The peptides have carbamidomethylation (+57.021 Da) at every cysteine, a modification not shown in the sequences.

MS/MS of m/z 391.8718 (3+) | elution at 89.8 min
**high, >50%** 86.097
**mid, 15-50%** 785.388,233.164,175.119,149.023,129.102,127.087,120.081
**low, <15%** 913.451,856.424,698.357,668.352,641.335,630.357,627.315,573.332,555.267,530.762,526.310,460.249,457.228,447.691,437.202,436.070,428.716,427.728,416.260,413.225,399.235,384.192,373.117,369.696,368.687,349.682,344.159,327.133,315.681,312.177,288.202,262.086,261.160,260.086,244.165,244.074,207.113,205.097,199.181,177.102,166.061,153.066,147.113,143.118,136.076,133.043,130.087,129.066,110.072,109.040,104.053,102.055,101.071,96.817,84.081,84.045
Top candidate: IFGASGDLTHR (confidence 99%)
Chemical formula: C51H80N16O16; Theoretical neutral mass: 1172.5938 Da; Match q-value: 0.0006; Measured neutral mass: 1172.594 Da; Specificity: one end was not made by the enzyme; Residues the ladder does not order: none
Assignments: imm L/I = 86.097, internal GA-CO = 101.071, imm H = 110.072, imm F = 120.081, internal GA = 129.066, y1 = 175.119, internal FG-CO = 177.102, internal FG = 205.097, a2 = 233.164, internal SGD = 260.086, b2 = 261.160, y2 = 312.177, y6^2 = 349.682, y7-H2O^2 = 384.192, y3 = 413.225, y8^2 = 428.716, y9^2 = 457.228, y4 = 526.310, y10^2 = 530.762, y5 = 641.335, y6 = 698.357, y7 = 785.388, y8 = 856.424, y9 = 913.451

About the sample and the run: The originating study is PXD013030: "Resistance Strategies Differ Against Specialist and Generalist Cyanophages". The sample: organism: Synechococcus; treatment: uninfected. Proteolysis was carried out with trypsin. MS2 spectra: HCD, acquired on Q Exactive.